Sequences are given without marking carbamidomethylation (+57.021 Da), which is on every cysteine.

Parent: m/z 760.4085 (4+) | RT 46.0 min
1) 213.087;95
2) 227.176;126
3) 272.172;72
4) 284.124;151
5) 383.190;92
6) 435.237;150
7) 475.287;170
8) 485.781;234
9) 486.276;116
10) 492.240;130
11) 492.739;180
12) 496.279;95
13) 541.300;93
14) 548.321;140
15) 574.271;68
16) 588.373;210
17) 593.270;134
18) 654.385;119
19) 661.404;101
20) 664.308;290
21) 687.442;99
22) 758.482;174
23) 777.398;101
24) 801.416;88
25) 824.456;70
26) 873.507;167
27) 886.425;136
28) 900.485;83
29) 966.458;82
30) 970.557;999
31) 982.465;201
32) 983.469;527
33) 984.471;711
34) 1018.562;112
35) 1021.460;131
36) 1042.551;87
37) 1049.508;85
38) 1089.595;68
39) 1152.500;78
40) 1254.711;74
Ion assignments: 970.557: y9 | 485.781: y9++ | 588.373: y5 | 758.482: y7 | 475.287: y4 | 873.507: y8 | 284.124: PDA internal | 227.176: b2 | 654.385: b6 | 687.442: y6 | 496.279: PDAVL internal | 541.300: b5 | 383.190: PDAV internal | 1254.711: y12
ID: LIAENLVEDGSTLQMGIGNIPDAVLSQLK
How sure: 90%
Next best: none found
Formula: C132H224N34O45S; Calculated mass: 3037.6006 Da; Intensity explained: 41%; Cleavages seen: 10 of 28; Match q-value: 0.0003; From protein: Uncharacterized protein (M513_01126, A0A085MKZ7); Position in protein: 232-260; Protein's organism: Trichuris suis; Neutral mass: 3037.605 Da; Residues whose order the peaks leave open: A3-N5, V7-I17, G18-I20, S26-K29
Further peaks fit a co-eluting peptide: APVYTPTAVAAFANELLIYPR, charge 3, m/z 759.75; its peaks: 272.172: y2 | 435.237: y3 | 548.321: y4 | 661.404: y5 | 801.416: b8 | 900.485: b9

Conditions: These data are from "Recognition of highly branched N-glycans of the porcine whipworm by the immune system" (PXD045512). The sample material stems from Trichuris suis. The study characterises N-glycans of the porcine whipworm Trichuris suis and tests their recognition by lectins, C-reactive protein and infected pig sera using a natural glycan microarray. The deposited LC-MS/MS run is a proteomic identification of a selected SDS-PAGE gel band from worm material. Proteins were subjected to digestion with trypsin. Tandem mass spectra were obtained on Q Exactive.